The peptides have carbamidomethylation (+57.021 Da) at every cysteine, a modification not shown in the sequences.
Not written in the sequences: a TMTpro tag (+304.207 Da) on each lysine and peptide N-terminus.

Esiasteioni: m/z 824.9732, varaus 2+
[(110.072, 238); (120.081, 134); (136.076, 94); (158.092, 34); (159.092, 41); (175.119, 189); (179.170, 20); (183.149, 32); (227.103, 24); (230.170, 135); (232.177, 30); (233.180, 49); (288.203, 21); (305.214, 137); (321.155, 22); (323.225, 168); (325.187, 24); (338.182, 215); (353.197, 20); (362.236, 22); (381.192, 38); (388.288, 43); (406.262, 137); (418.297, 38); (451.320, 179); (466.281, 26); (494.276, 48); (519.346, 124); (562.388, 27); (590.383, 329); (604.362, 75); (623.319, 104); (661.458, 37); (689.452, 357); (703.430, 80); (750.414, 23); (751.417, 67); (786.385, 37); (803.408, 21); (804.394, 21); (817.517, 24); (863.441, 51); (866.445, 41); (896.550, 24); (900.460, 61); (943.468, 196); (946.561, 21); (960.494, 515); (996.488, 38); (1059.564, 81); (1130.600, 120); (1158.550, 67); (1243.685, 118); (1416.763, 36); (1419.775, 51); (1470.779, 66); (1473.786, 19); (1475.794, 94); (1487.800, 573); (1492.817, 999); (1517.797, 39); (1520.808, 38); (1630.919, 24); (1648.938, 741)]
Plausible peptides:
* TLAVPPWIEYR | 0.99
Modified residues: only the fixed ones
Mass error: +0.6 ppm
Explained intensity: 51%
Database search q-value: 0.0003
Protein's organism: Python bivittatus
Observed mass: 1647.932 Da
Order not shown by the fragments: P6-E9
Marked peaks: imm Y (136.08), y1-NH3 (158.09), imm W (159.09), y1 (175.12), tag ion (305.21), y2-NH3 (321.16), y2 (338.18), PPW internal (381.19), b1 (406.26), PPWI internal (494.28), b2 (519.35), a3 (562.39), b3 (590.38), PPWIE internal (623.32), a4 (661.46), b4 (689.45), PPWIEY internal (786.39), y6 (863.44), y7-NH3 (943.47), y7 (960.49), y8 (1059.56), y9 (1130.60), y10 (1243.69), prec (1648.94)

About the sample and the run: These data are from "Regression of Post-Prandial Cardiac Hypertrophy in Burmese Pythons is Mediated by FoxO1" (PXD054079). The sample was obtained from Python bivittatus. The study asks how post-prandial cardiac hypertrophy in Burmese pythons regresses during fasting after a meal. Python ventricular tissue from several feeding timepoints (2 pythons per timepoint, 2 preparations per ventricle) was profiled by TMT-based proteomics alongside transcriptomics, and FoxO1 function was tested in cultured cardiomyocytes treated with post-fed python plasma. Sample conditions: material: heart ventricle tissue; mixed: pooled feeding timepoints (TMT multiplex). Proteolysis was carried out with trypsin. Acquisition was done on Q Exactive HF-X. Fragment peaks have been charge-reduced to 1+ wherever their charge could be determined.